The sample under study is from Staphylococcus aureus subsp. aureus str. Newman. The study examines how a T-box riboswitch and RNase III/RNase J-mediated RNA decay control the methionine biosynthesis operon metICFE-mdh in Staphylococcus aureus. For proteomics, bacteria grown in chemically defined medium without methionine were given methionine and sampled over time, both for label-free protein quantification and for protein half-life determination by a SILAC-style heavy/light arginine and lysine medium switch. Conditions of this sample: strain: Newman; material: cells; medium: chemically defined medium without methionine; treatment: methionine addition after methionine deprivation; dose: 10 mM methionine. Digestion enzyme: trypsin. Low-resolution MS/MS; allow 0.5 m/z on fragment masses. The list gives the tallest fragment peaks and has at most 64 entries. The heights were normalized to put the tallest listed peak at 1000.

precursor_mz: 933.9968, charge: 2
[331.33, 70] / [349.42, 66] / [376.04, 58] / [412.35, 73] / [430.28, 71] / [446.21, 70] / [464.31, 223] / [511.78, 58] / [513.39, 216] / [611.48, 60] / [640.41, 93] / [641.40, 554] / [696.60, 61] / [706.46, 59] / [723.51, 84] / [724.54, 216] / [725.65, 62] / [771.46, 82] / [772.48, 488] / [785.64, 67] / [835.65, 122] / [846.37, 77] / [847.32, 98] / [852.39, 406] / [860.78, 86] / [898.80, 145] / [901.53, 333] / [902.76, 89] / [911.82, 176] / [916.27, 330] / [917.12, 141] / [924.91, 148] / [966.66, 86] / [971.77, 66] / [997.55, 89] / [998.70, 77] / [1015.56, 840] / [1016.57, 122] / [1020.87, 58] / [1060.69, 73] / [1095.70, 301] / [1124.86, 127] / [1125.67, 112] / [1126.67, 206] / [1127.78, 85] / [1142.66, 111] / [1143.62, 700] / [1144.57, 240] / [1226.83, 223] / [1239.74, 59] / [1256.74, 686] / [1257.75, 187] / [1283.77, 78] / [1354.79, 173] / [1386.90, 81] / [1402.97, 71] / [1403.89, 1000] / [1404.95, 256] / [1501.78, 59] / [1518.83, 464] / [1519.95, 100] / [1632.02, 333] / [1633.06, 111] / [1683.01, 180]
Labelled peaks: [(412.35, "y3 +NIR[Label:13C(6)15N(4)]"), (513.39, "y4 +T"), (641.40, "y6 +GA"), (772.48, "y7 +M"), (901.53, "y8 +E"), (1015.56, "y9 +N"), (1143.62, "y10 +Q"), (1256.74, "y11 +L"), (1403.89, "y12 +F"), (1518.83, "y13 +D"), (1632.02, "y14 +I"), (349.42, "b3 +K[Label:13C(6)15N(2)]VI"), (464.31, "b4 +D"), (611.48, "b5 +F"), (724.54, "b6 +L"), (966.66, "b8 +QN"), (1095.70, "b9 +E"), (1226.83, "b10 +M"), (1283.77, "b11 +G"), (1354.79, "b12 +A"), (785.64, "b14^2 +TN"), (1683.01, "b15 +I"), (997.55, "y9-H2O"), (1126.67, "y10-NH3"), (1239.74, "y11-NH3"), (1501.78, "y13-NH3"), (331.33, "b3-H2O"), (706.46, "b6-H2O"), (835.65, "b7-NH3"), (696.60, "a6"), (924.91, "precursor-H2O^2"), (725.65, "b6 isotope"), (1016.57, "y9 isotope"), (1127.78, "y10-NH3 isotope"), (1144.57, "y10 isotope"), (1257.75, "y11 isotope"), (1404.95, "y12 isotope"), (1519.95, "y13 isotope"), (1633.06, "y14 isotope")]
Potential peptides: {"K[Label:13C(6)15N(2)]VIDFLQNEMGATNIR[Label:13C(6)15N(4)]": 0.99}
Intensity explained: 77%; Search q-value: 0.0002; Protein match: Isocitrate dehydrogenase [NADP] (icd, P65099); Neutral mass: 1865.979 Da